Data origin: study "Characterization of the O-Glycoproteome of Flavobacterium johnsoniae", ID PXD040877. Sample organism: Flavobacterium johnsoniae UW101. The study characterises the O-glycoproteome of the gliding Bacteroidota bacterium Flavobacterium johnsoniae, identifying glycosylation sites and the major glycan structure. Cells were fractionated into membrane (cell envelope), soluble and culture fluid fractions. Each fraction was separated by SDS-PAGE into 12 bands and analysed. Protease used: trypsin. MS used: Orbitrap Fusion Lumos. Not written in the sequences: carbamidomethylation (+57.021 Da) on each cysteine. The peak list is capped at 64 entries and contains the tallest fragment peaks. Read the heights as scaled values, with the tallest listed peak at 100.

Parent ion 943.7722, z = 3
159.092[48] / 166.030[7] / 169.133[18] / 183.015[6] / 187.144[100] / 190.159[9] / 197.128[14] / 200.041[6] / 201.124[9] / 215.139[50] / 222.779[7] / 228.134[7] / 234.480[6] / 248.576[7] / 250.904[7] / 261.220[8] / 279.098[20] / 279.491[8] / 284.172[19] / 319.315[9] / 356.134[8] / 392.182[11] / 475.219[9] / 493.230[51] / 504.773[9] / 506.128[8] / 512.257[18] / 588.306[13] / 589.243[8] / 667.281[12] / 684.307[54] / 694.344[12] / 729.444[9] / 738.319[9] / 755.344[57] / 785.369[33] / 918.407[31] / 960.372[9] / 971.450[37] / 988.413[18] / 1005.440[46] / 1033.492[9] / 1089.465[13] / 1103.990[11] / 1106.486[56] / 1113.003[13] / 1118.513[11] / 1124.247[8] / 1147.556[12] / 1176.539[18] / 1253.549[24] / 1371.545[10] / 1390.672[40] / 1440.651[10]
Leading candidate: TLYDIPVKDTEDWFTSYAGDNNHK [good, 90%]
Calculated monoisotopic mass: 2828.2930 Da
Mass error: +0.6 ppm
Stretches of unproven order: T1-L2, Y3-D4, I5-D12, G19-D20, H23-K24
Interpreted peaks:
ion	m/z
immonium W	159.092
a2	187.144
b2-H2O	197.128
b2	215.139
int. YD	279.098
y2	284.172
int. LYD	392.182
b4-H2O	475.219
b4	493.230
y4	512.257
b5-H2O	588.306
y6-NH3	667.281
y6	684.307
y7-NH3	738.319
y7	755.344
y8	918.407
y9-NH3	988.413
y9	1005.440
y10-NH3	1089.465
y19-NH3++	1103.990
y10	1106.486
y11	1253.549
b12	1390.672